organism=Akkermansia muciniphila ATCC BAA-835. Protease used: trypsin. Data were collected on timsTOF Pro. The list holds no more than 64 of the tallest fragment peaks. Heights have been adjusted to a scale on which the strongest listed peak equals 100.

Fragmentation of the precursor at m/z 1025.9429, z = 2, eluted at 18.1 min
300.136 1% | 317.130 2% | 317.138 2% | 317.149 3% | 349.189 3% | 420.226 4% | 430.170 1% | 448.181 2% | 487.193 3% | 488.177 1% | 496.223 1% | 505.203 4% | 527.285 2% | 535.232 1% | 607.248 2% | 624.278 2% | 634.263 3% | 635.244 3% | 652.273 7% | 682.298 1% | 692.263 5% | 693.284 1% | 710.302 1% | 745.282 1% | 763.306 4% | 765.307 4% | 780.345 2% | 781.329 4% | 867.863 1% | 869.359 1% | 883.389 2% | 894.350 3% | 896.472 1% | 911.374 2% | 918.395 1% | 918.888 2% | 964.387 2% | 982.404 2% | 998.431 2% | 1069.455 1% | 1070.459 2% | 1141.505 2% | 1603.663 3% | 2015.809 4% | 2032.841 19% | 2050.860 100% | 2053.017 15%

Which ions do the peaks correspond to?
317.149 [b3]; 349.189 [y3]; 420.226 [y4]; 430.170 [b4-H2O]; 448.181 [b4]; 487.193 [b5-H2O]; 488.177 [b5-NH3]; 505.203 [b5]; 535.232 [y10 2+]; 624.278 [a6]; 634.263 [b6-H2O]; 635.244 [b6-NH3]; 652.273 [b6]; 692.263 [b7-NH3]; 763.306 [b8-NH3]; 765.307 [y15-NH3 2+]; 780.345 [b8]; 867.863 [y17 2+]; 883.389 [y8]; 894.350 [b9-NH3]; 911.374 [b9]; 918.395 [y18 2+]; 964.387 [b10-H2O]; 982.404 [b10]; 998.431 [y9]; 1069.455 [y10]; 1603.663 [y16]; 2050.860 [precursor]

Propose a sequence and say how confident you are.
QSTMGFGAMAADNADYAAMK, probability 90%

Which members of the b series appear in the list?
b3, b4, b5, b6, b8, b9 and b10.

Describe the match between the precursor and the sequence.
+5.8 ppm, based on a calculated m/z of 1025.9370.